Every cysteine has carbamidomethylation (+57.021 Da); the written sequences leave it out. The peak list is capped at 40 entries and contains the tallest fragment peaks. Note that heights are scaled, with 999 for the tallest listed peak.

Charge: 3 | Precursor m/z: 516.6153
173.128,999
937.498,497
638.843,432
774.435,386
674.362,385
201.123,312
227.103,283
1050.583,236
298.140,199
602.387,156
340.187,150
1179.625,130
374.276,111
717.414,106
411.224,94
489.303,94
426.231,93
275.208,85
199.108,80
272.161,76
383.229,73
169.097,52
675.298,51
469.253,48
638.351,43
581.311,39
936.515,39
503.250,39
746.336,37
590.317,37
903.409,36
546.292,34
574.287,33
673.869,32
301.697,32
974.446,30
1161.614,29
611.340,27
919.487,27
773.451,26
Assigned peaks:
ion	m/z
y2+	275.208
y3+	374.276
y4+	489.303
y5+	602.387
y5++	301.697
y6+	717.414
y7+	774.435
y8+	937.498
y8++	469.253
y9+	1050.583
y10+	1179.625
y10++	590.317
y11++	638.843
y11+++	426.231
y12++	674.362
b2+	201.123
b3+	272.161
b6+	611.340
y8-H2O+	919.487
y10-H2O+	1161.614
y10-H2O++	581.311
a2+	173.128
internal-AP	169.097
internal-PE-CO	199.108
internal-PE	227.103
internal-APE	298.140
internal-PEI	340.187
internal-IAPE	411.224
internal-PEIY	503.250
internal-PEIYGN(deam)	675.298
Best match: SIAPEIYGN(deam)LDVKK
Probability correct: 99%
Close rivals: none in contention
Modified residues: deamidation on N9; Elemental formula: C70H114N16O23; Calculated monoisotopic mass: 1546.8243 Da; Protein's organism: Saccharomyces cerevisiae

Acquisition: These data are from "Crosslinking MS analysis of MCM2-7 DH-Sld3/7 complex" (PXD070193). Organism: Saccharomyces cerevisiae. Sample conditions: run type: fraction series; material: purified MCM2-7 double hexamer-Sld3/Sld7 protein complex; treatment: BS3 crosslinking; dose: 5 mM BS3; extract: tryptic peptides, size exclusion enriched crosslinked peptides; fraction: SEC fraction 10. Peptides were produced with trypsin as the protease. MS/MS acquired on Orbitrap Fusion Lumos.